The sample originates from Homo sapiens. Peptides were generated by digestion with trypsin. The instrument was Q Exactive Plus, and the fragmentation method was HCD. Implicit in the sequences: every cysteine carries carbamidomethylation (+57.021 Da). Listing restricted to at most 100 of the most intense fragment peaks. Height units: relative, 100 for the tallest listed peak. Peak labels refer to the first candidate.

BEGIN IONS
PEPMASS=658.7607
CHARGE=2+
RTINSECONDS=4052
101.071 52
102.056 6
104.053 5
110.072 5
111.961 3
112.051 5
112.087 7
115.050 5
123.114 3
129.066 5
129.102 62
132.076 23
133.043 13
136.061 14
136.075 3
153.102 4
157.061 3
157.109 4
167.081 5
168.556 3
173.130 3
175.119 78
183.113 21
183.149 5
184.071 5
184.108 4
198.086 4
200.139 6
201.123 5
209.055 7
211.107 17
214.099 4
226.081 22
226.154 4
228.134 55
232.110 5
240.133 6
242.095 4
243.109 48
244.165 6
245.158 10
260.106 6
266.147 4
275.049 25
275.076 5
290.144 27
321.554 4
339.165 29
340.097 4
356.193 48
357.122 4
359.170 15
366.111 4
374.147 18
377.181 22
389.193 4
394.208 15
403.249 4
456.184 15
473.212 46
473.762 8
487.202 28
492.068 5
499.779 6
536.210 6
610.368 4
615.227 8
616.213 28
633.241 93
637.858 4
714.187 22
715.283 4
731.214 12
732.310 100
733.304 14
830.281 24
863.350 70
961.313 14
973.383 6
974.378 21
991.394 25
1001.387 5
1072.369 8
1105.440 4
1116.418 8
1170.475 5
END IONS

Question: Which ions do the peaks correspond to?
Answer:
y1	175.119
y2	290.144
y5	731.214
y5²⁺	366.111
y6	830.281
y7	961.313
b2	228.134
b3	356.193
y1-H2O	157.109
y3-H3PO4	359.170
y4-H3PO4	473.212
y5-H3PO4	633.241
y5-NH3	714.187
y6-H3PO4	732.310
y7-H3PO4	863.350
y8-H3PO4	991.394
y8-NH3	1072.369
y9-H3PO4	1105.440
b2-NH3	211.107
b3-NH3	339.165
a2	200.139
internal QM-CO	232.110
internal NQ	243.109
internal QM	260.106
internal NQM	374.147
imm(Q)	101.071
imm(M)	104.053
imm(R-NH3)	112.087
imm(C(cam))	133.043

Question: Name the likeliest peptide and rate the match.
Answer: INQMVCNS[Phospho]DR
Reliability: 0.99

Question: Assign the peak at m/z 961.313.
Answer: What appears at m/z 961.313 is y7, namely the last 7 residues (MVCNSDR), charge 1+.

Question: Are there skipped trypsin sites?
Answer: There are none.

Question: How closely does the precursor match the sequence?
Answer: theoretical_mz=658.7598; error=+1.4 ppm.